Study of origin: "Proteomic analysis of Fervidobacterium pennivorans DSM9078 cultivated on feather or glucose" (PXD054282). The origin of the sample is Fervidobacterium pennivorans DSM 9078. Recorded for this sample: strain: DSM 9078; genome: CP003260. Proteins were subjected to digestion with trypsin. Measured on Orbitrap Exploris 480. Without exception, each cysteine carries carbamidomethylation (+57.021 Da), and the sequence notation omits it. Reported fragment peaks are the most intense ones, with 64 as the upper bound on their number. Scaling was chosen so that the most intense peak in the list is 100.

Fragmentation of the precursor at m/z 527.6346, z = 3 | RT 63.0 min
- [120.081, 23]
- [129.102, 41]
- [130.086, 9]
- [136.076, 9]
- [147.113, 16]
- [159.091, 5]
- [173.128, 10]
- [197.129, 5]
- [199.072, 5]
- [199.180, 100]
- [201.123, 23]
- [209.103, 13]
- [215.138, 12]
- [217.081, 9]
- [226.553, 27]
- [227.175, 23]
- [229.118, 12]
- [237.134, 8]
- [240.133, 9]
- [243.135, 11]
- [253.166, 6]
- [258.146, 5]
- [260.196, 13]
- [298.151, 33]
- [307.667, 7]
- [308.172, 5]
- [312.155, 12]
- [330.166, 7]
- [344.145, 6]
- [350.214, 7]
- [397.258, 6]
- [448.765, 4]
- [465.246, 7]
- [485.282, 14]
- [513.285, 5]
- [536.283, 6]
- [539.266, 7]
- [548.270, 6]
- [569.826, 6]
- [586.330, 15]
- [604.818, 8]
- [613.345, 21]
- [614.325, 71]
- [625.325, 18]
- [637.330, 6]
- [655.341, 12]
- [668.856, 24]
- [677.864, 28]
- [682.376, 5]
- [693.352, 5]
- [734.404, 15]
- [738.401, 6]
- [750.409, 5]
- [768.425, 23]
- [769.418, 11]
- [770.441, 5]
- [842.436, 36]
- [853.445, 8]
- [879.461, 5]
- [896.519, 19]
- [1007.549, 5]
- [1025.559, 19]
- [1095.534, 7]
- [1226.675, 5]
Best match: LIESIEKLEEHLK
Chance of being right: 65%
Alternative assignments: LLESIEKLEEHLK - 30%
Measured neutral mass: 1579.882 Da
Explained peaks for the first candidate:
- y1-H2O+, 129.102
- y1-NH3+, 130.086
- y1+, 147.113
- int SI-CO, 173.128
- int ES-H2O, 199.072
- a2+, 199.180
- int SI, 201.123
- int IE-CO, 215.138
- int ES, 217.081
- b2+, 227.175
- int EK-H2O, 240.133
- int IE, 243.135
- int EK, 258.146
- y2+, 260.196
- int IES-H2O, 312.155
- int IES, 330.166
- y3+, 397.258
- y7++, 448.765
- y8++, 513.285
- y9++, 569.826
- y10++, 613.345
- y5-H2O+, 637.330
- y5+, 655.341
- y11-H2O++, 668.856
- y11++, 677.864
- y12++, 734.404
- y6-H2O+, 750.409
- y6+, 768.425
- y7+, 896.519
- y8-H2O+, 1007.549
- y8+, 1025.559